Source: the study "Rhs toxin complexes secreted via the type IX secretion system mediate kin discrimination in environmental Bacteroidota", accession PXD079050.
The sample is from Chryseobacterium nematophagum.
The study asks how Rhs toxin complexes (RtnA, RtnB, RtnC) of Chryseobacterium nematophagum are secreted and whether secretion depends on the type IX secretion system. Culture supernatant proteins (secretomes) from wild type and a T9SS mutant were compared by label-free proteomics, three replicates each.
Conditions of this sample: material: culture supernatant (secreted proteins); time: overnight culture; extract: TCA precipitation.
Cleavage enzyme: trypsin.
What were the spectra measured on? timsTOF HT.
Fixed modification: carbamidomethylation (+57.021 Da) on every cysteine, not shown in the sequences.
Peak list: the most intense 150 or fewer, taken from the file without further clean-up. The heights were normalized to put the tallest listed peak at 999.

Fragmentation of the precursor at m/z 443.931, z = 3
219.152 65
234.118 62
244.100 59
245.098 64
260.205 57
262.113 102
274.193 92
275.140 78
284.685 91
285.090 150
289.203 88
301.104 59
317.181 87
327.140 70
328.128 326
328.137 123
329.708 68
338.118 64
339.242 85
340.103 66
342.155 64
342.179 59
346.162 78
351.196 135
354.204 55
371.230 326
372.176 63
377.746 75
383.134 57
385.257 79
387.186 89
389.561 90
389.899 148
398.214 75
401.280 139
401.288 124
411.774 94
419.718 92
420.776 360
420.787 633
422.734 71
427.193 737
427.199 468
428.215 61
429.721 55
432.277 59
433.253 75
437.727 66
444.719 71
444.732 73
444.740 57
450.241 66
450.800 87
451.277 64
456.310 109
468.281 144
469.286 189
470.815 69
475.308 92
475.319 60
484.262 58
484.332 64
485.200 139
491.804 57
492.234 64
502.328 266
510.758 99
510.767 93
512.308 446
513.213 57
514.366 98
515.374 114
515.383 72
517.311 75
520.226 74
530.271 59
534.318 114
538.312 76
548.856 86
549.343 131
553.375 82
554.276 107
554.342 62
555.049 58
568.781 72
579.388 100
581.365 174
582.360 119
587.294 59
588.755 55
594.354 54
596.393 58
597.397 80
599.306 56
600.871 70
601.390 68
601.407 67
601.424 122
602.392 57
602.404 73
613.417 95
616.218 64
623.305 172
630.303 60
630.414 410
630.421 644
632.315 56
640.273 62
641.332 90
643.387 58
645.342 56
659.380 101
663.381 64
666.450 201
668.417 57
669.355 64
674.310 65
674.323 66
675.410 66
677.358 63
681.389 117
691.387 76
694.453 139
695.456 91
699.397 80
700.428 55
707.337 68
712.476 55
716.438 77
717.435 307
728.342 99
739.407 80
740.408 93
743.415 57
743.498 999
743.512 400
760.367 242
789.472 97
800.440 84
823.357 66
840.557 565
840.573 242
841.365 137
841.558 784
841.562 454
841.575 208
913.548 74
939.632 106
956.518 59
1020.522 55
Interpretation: ENFVPLKEILK
Confidence: almost certain, 99%
PTMs: none
Share of listed intensity explained: 16%
Cleavages seen: 6 of 10
Labelled peaks: y7-H2O²⁺ (411.774) | y7²⁺ (420.776) | y4 (502.328) | b5 (587.294) | y10²⁺ (600.871) | y5 (630.421) | y6 (743.498) | y7 (840.557) | y8 (939.632)